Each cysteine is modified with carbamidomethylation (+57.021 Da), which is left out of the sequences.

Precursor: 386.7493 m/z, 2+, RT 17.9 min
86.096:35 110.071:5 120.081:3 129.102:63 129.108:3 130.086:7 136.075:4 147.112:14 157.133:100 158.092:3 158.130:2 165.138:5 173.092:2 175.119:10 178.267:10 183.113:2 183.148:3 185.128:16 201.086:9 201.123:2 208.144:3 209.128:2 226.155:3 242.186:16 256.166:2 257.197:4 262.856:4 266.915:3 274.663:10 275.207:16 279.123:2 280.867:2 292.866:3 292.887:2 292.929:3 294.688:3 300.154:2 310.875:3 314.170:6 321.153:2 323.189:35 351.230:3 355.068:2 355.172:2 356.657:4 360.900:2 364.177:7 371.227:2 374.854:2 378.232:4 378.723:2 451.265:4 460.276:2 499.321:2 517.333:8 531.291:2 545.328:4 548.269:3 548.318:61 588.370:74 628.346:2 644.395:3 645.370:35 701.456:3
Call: AIAEIKK, probability 0.90
Modifications: none | Chemical formula: C35H65N9O10 | Calculated monoisotopic mass: 771.4854 Da
Ion assignments:
ion	m/z
imm(L/I)	86.096
y1-H2O	129.102
y1-NH3	130.086
y1	147.112
a2	157.133
AE-CO internal	173.092
b2	185.128
AE internal	201.086
IK internal	242.186
b3	256.166
y2-H2O	257.197
y2	275.207
y5 2+	294.688
IAE internal	314.170
y6 2+	351.230
EIK internal	371.227
p-NH3 2+	378.232
y4-H2O	499.321
y4	517.333
y5	588.370
y6	701.456

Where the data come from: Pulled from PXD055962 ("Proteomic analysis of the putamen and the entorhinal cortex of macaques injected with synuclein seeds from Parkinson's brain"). Conditions of this sample: organism: Papio (baboon). Enzyme: trypsin. The peptide ions were fragmented by HCD; the mass spectrometer was Orbitrap Fusion Lumos.